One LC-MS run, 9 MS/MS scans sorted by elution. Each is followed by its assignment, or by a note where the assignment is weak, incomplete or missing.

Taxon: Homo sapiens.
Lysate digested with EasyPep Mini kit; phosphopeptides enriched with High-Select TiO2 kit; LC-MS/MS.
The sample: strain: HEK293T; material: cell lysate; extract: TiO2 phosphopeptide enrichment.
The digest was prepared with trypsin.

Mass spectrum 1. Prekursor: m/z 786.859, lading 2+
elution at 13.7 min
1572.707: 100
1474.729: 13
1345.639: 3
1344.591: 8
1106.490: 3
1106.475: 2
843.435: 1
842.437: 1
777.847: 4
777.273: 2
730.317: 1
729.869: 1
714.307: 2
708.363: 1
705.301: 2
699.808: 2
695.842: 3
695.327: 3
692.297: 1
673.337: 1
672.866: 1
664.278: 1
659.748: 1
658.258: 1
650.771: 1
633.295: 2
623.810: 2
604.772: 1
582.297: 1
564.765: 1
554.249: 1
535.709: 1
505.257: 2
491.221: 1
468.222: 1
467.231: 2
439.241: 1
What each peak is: 842.437 is y8, 1106.490 is y10, 1344.591 is y12, 730.317 is y13 2+, 467.231 is b4, 664.278 is b12 2+, 623.810 is y12-H3PO4 2+, 633.295 is b6-H3PO4, 564.765 is b11-H3PO4 2+, 777.847 is prec-H2O 2+, 1572.707 is prec
Candidate sequences:
1. IDTHPS[Phospho]PSHSSTVK (probable, 85%)
2. none of these (outside chance, 15%)
From protein: THO complex subunit 2 (THOC2, Q8NI27)
Residues: 1412-1425
Neutral mass: 1571.703 Da

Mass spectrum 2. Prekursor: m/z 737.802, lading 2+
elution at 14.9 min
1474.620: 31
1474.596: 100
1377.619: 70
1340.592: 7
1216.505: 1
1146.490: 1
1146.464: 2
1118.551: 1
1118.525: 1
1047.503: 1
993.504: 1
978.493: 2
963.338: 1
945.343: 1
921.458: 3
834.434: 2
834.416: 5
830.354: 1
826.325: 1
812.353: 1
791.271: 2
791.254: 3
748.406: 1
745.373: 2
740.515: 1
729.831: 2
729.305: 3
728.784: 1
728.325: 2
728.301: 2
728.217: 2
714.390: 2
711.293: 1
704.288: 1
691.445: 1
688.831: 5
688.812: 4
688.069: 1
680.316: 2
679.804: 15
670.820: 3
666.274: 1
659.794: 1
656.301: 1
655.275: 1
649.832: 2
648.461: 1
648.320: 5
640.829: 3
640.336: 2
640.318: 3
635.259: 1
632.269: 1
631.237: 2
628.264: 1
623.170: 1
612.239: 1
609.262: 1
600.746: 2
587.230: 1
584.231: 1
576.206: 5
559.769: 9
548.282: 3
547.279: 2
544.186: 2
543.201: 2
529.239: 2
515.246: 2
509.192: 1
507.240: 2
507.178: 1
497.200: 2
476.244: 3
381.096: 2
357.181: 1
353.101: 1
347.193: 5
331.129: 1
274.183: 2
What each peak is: 347.193 is y3, 476.244 is y4, 547.279 is y5, 648.320 is y6, 834.416 is y8, 921.458 is y9, 978.493 is y10, 1216.505 is y12, 728.217 is b7, 1047.503 is y11-H3PO4, 1118.525 is y12-H3PO4, 559.769 is y12-H3PO4 2+, 543.201 is b6-H3PO4, 623.170 is b6-H2O, 729.305 is b8-H3PO4, 830.354 is b9-H3PO4, 688.812 is prec-H3PO4 2+, 728.784 is prec-H2O 2+, 1474.596 is prec
Candidate sequences:
1. EEAS[Phospho]GSSVTAEEAK (probable, 90%)
From protein: X-ray repair cross-complementing protein 5 (XRCC5, P13010)
Residues: 689-702
Neutral mass: 1473.589 Da

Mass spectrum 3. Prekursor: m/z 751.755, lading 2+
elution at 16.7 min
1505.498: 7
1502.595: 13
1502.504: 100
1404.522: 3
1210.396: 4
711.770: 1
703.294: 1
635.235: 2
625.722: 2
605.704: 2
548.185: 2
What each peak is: 548.185 is y6 2+, 1210.396 is y7, 605.704 is y7 2+, 1502.504 is prec
Candidate sequences:
1. YEDY[Phospho]DY[Phospho]RYR (uncertain, 50%)
2. YEDY[Phospho]DYRY[Phospho]R (outside chance, 30%)
3. YEDYDY[Phospho]RY[Phospho]R (outside chance, 10%)
From protein: Transformer-2 protein homolog alpha (TRA2A, Q13595)
Residues: 249-257
Neutral mass: 1501.495 Da

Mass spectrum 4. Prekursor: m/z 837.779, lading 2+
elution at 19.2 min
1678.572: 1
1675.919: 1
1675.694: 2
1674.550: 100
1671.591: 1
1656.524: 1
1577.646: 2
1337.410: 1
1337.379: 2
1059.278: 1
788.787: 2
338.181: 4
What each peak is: 338.181 is y2, 1059.278 is b7, 1337.379 is b9, 788.787 is prec-H3PO4 2+, 1674.550 is prec
Candidate sequences:
1. GY[Phospho]DRY[Phospho]EDYDYR (uncertain, 50%)
2. none of these (uncertain, 50%)
Neutral mass: 1673.543 Da

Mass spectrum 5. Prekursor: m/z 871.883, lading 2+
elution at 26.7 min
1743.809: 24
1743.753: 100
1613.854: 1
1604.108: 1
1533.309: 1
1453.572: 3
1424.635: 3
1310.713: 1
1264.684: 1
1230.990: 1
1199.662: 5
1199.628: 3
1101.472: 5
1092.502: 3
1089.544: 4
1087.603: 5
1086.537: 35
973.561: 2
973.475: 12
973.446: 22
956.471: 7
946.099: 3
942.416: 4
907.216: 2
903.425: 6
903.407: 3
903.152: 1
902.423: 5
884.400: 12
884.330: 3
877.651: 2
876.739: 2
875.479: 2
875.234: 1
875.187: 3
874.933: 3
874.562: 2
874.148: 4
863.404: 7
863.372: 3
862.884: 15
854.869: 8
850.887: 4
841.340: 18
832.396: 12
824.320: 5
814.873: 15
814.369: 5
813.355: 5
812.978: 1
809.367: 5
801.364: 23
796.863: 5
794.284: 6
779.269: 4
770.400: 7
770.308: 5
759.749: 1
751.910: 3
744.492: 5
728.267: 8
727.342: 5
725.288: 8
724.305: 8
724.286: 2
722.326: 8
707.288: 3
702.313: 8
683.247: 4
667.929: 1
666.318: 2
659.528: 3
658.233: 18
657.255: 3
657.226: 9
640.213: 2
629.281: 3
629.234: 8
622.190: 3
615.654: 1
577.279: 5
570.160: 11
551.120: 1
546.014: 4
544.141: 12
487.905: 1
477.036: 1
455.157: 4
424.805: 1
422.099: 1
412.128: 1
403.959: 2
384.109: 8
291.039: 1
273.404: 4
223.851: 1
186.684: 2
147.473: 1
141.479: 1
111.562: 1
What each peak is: 801.364 is y6, 902.423 is y7, 973.446 is y8, 1086.537 is y9, 1199.628 is y10, 814.369 is y13 2+, 544.141 is b4, 657.226 is b5, 770.308 is b6, 841.340 is b7, 884.400 is y7-H2O, 1424.635 is y11-H2O, 640.213 is b5-NH3, 824.320 is b7-NH3, 1453.572 is b12-H2O, 629.234 is a5, 813.355 is a7, 862.884 is prec-H2O 2+, 863.372 is prec-NH3 2+
Candidate sequences:
1. DGQY[Phospho]ILATGTY[Phospho]KPR (probable, 90%)
From protein: Nucleolar protein 10 (NOL10, Q9BSC4)
Residues: 63-76
Neutral mass: 1741.751 Da

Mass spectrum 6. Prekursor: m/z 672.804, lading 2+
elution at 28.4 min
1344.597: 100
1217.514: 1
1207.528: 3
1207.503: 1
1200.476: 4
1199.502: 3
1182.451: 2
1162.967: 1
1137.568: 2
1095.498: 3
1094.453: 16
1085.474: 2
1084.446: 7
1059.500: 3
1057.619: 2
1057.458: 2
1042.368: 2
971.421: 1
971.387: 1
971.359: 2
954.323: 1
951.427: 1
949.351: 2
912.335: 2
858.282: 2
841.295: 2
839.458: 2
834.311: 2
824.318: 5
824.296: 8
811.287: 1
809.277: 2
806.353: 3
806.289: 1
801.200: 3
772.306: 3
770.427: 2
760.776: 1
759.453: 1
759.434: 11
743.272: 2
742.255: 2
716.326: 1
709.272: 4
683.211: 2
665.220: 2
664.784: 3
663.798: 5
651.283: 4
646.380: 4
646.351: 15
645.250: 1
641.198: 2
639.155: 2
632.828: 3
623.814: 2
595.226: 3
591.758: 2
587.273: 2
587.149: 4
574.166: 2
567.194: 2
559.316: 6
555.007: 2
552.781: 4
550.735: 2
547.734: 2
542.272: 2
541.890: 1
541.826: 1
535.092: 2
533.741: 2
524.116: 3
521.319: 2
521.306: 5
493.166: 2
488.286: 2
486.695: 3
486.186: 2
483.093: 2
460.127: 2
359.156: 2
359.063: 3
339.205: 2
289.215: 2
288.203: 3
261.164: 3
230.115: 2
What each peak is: 521.306 is y4, 1094.453 is y8, 547.734 is y8 2+, 1207.528 is y9, 595.226 is b4, 709.272 is b5, 824.296 is b6, 971.359 is b7, 486.186 is b7 2+, 1084.446 is b8, 806.289 is b6-H2O, 623.814 is prec-H3PO4 2+, 663.798 is prec-H2O 2+, 1344.597 is prec
Candidate sequences:
1. HLTY[Phospho]NDFINK (secure, 99%)
From protein: DNA topoisomerase 2-beta (TOP2B, Q02880)
Residues: 713-722
Neutral mass: 1343.593 Da

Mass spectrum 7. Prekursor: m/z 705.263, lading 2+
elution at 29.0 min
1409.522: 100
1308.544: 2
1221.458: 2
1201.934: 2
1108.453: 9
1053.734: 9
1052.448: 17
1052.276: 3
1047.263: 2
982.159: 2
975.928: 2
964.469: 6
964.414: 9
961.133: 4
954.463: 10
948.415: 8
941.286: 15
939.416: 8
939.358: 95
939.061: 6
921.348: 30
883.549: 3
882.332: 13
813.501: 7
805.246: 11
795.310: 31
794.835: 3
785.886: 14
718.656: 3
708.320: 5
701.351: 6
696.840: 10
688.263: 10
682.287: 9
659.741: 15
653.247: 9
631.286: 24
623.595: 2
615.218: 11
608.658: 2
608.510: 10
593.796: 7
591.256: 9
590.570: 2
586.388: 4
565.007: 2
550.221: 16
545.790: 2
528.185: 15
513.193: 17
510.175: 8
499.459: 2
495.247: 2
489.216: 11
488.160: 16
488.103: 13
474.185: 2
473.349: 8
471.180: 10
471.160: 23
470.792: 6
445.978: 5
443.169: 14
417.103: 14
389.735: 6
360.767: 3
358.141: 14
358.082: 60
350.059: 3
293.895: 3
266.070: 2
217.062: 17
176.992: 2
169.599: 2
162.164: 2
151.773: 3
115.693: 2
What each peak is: 795.310 is y5, 882.332 is y6, 939.358 is y7, 1052.448 is y8, 358.082 is b3, 471.160 is b4, 528.185 is b5, 615.218 is b6, 921.348 is y7-H2O, 510.175 is b5-H2O, 941.286 is b8-H2O, 443.169 is a4, 1409.522 is prec
Candidate sequences:
1. GGY[Phospho]IGSTY[Phospho]FER (probable, 90%)
From protein: NEDD8-conjugating enzyme Ubc12 (UBE2M, P61081)
Residues: 170-180
Neutral mass: 1408.511 Da

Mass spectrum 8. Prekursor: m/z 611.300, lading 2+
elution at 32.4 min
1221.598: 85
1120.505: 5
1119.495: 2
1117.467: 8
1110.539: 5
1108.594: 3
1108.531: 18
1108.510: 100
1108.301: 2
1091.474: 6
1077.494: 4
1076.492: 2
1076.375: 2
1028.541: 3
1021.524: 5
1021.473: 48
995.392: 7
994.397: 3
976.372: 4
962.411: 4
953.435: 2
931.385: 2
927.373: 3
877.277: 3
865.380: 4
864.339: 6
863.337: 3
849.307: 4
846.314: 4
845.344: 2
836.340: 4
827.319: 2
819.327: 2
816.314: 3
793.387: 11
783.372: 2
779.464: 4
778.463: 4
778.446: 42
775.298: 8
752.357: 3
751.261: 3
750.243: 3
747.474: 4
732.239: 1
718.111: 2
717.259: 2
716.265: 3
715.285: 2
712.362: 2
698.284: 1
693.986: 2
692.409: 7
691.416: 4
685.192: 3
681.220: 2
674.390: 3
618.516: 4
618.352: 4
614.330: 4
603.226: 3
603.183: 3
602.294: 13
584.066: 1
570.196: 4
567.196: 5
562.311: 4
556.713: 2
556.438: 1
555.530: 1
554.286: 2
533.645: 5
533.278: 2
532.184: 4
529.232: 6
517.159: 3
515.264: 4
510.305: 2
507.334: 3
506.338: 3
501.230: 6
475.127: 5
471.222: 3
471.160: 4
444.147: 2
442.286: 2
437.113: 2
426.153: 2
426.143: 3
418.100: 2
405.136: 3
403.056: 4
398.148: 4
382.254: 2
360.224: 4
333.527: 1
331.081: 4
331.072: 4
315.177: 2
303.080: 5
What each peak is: 506.338 is y4, 691.416 is y6, 778.446 is y7, 1021.473 is y8, 1108.510 is y9, 444.147 is b3, 716.265 is b6, 863.337 is b7, 674.390 is y6-NH3, 1091.474 is y9-NH3, 426.143 is b3-H2O, 570.196 is b5-H2O, 846.314 is b7-NH3, 562.311 is prec-H3PO4 2+, 602.294 is prec-H2O 2+, 1221.598 is prec, 418.100 is int SY[Phospho]S
Candidate sequences:
1. ISY[Phospho]SGQFLVK (secure, 99%)
From protein: Insulin-like growth factor 2 mRNA-binding protein 1 (IGF2BP1, Q9NZI8)
Residues: 27-36
Neutral mass: 1220.585 Da

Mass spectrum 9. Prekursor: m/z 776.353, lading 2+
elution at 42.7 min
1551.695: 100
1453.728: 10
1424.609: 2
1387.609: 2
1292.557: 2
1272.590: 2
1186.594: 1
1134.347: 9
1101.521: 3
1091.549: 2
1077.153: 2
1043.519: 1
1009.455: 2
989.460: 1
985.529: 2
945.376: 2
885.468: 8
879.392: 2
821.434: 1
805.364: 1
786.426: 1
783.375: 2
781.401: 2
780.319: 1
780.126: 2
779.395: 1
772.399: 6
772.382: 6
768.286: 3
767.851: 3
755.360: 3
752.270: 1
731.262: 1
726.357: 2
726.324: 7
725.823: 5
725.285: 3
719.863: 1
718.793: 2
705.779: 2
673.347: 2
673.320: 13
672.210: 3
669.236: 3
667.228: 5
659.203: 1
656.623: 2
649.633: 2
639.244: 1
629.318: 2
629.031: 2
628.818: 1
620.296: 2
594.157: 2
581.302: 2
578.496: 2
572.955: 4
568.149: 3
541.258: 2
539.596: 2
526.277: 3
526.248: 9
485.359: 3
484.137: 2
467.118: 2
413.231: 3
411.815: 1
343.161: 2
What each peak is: 526.248 is y4, 673.320 is y5, 772.382 is y6, 885.468 is y7, 1186.594 is y10, 725.823 is y12 2+, 667.228 is b6, 780.319 is b7, 879.392 is b8, 755.360 is y6-NH3, 781.401 is b8-H3PO4, 1043.519 is b10-H3PO4, 767.851 is prec-NH3 2+, 1551.695 is prec, 467.118 is int PS[Phospho]SD, 726.324 is y12 2+ iso1
Candidate sequences:
1. TPS[Phospho]SDVLVFDYTK (uncertain, 60%)
2. T[Phospho]PSSDVLVFDYTK (outside chance, 25%)
3. TPSS[Phospho]DVLVFDYTK (outside chance, 10%)
Neutral mass: 1550.691 Da